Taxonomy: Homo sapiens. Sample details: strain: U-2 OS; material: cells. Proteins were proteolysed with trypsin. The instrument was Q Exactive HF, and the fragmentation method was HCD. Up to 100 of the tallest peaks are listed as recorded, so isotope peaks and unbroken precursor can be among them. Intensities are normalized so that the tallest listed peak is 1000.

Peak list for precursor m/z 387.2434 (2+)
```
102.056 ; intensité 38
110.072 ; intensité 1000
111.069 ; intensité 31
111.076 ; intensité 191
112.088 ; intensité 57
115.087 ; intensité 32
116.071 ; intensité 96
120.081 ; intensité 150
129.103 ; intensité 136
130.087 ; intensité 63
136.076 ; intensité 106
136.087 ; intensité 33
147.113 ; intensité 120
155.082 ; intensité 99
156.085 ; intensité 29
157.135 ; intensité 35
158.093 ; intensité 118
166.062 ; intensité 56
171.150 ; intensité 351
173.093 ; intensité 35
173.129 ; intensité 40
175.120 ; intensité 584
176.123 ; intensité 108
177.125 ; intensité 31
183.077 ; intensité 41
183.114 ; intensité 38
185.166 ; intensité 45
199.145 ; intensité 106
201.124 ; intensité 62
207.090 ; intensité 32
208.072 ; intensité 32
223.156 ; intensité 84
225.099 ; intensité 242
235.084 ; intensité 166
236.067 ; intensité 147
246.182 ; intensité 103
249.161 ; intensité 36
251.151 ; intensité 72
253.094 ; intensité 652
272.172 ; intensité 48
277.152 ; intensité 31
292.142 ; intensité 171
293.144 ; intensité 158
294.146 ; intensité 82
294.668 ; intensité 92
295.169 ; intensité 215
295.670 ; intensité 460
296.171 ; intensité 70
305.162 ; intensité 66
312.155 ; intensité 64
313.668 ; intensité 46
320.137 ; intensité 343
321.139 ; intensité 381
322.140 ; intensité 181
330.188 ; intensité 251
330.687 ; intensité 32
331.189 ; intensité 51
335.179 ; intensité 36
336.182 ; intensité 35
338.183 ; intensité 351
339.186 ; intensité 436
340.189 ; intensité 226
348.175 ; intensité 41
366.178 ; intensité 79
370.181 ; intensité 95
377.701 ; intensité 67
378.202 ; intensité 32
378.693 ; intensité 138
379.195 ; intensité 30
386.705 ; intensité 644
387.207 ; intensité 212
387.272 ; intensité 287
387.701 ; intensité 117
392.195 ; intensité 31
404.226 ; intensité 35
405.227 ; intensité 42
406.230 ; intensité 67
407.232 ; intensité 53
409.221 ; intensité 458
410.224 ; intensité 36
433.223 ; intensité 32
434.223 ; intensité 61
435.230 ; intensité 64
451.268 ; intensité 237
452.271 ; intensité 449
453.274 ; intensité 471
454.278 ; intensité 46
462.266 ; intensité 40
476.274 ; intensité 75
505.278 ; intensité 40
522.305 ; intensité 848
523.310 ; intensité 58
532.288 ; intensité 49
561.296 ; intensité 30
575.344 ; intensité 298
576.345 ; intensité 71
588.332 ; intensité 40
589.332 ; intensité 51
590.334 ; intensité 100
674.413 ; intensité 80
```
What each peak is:
- E immonium, 102.056
- y1-H2O, 129.103
- y1-NH3, 130.087
- y1, 147.113
- a2, 171.150
- b2, 199.145
- y2, 246.182
- y4, 476.274
- y5, 575.344
- y5 isotope, 576.345
- y6, 674.413
Best hit: VVVTEVK
Confidence: 90%
Runners-up: none
Monoisotopic mass: 772.4695 Da
Intensity explained: 10%
Bond coverage: 5 of 6
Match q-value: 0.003
Protein match: Nuclear pore complex protein Nup50 (NUP50, Q9UKX7)
Organism: Homo sapiens